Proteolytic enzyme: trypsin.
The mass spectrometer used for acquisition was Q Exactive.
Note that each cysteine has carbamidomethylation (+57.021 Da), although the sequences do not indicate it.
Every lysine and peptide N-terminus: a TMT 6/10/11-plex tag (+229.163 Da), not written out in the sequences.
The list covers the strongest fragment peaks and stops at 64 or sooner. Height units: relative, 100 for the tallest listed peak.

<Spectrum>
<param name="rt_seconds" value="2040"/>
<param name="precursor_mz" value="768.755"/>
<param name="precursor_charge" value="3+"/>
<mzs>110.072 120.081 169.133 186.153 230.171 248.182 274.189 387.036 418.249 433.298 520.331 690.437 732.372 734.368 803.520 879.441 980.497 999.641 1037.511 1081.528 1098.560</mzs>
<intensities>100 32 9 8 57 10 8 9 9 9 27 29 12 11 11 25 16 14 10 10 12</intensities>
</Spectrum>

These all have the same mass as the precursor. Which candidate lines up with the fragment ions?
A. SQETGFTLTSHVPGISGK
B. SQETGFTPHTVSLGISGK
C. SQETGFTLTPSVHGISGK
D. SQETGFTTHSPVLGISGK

Choice D (SQETGFTTHSPVLGISGK).

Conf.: 0.99
What each peak is: 110.072 (imm(H)), 120.081 (imm(F)), 230.171 (whole tag), 433.298 (y2), 520.331 (y3), 690.437 (y5), 732.372 (b5), 803.520 (y6), 879.441 (b6), 980.497 (b7), 999.641 (y8), 1081.528 (b8)